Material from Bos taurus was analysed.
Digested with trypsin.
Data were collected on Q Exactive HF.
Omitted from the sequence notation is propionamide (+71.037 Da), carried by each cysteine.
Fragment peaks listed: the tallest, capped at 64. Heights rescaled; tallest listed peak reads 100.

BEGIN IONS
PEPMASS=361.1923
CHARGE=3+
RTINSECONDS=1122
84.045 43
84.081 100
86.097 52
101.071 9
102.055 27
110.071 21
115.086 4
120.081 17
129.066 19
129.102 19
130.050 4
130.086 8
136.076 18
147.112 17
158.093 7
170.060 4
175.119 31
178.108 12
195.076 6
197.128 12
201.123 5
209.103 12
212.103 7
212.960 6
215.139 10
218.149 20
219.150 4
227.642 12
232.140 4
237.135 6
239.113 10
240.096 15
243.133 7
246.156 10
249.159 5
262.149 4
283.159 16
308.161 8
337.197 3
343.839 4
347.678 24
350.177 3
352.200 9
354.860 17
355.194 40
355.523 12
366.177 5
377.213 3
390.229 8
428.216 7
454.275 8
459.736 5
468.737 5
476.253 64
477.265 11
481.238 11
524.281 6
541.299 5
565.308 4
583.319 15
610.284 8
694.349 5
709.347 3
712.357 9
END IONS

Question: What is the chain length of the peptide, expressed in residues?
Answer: 9 residues.

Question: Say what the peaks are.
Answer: 147.11 -> y1 +K, 218.15 -> y2 +A, 178.11 -> y3²⁺ +H, 454.28 -> y4 +V, 227.64 -> y4²⁺, 583.32 -> y5 +E, 712.36 -> y6 +E, 129.10 -> y1-H2O, 130.09 -> y1-NH3, 201.12 -> y2-NH3, 337.20 -> y3-H2O, 565.31 -> y5-H2O, 283.16 -> y5-H2O²⁺, 694.35 -> y6-H2O, 347.68 -> y6-H2O²⁺, 468.74 -> y8-NH3²⁺, 239.11 -> b2-H2O, 240.10 -> b2-NH3, 352.20 -> b3-H2O, 481.24 -> b4-H2O, 610.28 -> b5-H2O, 709.35 -> b6-H2O, 101.07 -> a1, 209.10 -> internal HA, 215.14 -> internal LE-CO, 237.14 -> internal VH, 243.13 -> internal LE, 366.18 -> internal EVH, 84.05 -> E-H2O immonium, 84.08 -> K-NH3 immonium, 86.10 -> L/I immonium, 102.06 -> E immonium, 110.07 -> H immonium

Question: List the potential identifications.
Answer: QQLEEVHAK (0.99)

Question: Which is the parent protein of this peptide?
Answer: Apolipoprotein E (APOE, Q03247), residues 251 to 259; the same sequence is also encoded elsewhere (other genes: 1).

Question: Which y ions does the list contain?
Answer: y1, y2, y3, y4, y5 and y6.